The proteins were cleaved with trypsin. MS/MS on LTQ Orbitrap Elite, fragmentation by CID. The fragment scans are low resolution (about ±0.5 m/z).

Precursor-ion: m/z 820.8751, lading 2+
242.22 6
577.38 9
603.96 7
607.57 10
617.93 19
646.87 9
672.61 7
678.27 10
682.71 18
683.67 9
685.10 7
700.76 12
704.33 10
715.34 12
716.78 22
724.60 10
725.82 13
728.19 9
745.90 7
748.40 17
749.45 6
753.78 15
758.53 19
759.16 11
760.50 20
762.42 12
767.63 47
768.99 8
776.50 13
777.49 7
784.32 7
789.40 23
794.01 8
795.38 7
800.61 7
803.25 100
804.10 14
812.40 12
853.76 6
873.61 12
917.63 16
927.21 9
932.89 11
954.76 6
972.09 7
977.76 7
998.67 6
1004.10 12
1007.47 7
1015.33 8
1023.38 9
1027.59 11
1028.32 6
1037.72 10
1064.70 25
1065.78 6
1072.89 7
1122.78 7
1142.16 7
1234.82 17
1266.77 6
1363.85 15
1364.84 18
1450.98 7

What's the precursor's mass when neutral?
Using (m/z − 1.00728) × 2, the mass is 1639.736 Da.

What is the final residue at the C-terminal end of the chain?
Residue: alanine (A).

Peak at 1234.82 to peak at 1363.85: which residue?
They sit 129.03 apart, and that matches glutamate (E) (residue mass 129.04).

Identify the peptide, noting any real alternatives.
TFSHELSDFGLESTA
Chance of being right: 0.99

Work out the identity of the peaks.
- 577.38: y6
- 724.60: y7
- 917.63: b8
- 1064.70: b9
- 1234.82: b11
- 1363.85: b12
- 682.71: b12 2+
- 1450.98: b13
- 776.50: b14 2+
- 767.63: b14-H2O 2+
- 1065.78: b9 isotope

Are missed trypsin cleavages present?
The peptide contains none.

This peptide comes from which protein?
Protein disulfide-isomerase A3 (PDIA3, P30101), residues 306 to 320.

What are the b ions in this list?
b8, b9, b11, b12, b13 and b14.